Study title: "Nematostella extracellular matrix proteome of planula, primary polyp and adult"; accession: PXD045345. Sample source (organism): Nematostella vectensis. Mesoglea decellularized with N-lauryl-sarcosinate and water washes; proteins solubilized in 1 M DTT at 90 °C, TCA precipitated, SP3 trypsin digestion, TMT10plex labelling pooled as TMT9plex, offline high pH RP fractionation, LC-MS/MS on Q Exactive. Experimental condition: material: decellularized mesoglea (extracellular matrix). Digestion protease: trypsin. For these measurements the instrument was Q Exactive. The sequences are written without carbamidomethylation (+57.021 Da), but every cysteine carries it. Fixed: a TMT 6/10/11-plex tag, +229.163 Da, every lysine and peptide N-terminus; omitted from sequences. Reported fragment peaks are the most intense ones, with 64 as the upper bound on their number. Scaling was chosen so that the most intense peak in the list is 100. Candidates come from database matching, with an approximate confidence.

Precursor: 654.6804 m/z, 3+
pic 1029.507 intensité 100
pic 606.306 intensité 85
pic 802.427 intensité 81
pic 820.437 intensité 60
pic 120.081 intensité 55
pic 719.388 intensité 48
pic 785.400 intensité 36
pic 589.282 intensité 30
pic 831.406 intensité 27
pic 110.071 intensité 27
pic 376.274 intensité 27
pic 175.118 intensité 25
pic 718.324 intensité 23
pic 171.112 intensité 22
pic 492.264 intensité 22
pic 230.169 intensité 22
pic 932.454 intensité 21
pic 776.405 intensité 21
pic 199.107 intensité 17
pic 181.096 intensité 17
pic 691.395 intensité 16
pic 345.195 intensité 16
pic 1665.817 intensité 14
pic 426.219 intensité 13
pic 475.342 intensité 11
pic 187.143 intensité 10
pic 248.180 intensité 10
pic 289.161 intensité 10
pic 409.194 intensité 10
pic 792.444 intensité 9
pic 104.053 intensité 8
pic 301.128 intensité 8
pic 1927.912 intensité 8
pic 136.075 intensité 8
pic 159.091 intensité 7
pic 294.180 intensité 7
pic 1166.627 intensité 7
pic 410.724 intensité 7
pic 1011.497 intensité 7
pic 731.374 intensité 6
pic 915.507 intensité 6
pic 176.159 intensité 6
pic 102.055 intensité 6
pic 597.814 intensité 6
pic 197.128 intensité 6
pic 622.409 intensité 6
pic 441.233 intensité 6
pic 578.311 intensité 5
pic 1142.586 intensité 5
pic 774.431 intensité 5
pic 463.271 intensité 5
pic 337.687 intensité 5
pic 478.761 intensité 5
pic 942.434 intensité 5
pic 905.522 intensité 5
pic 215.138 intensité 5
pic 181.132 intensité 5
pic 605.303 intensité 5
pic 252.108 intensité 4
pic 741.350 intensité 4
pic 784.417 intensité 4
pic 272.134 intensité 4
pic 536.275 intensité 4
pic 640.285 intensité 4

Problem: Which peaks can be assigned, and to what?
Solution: 1029.507 (y8), 606.306 (b3), 802.427 (b5-H2O), 820.437 (b5), 120.081 (Imm-F), 719.388 (b4), 589.282 (y4), 831.406 (y6), 110.071 (Imm-H), 175.118 (y1), 718.324 (y5), 171.112 (internal PT-CO), 492.264 (b2), 230.169 (intact tag), 932.454 (y7), 199.107 (internal PT), 181.096 (internal PT-H2O), 691.395 (a4), 345.195 (b1), 426.219 (y3), 187.143 (internal LT-CO), 289.161 (y2), 409.194 (y3-NH3), 792.444 (a5), 301.128 (internal YH), 136.075 (Imm-Y), 1011.497 (y8-H2O), 915.507 (b6-H2O), 102.055 (Imm-E), 197.128 (internal LT-H2O), 441.233 (internal PTLE), 578.311 (a3), 1142.586 (y9), 215.138 (internal LT), 252.108 (internal HN), 741.350 (internal PTLEYH), 272.134 (y2-NH3)

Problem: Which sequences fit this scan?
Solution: DFNLTIPTLEYHNR, probability 99%

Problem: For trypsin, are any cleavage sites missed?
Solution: Count: 0.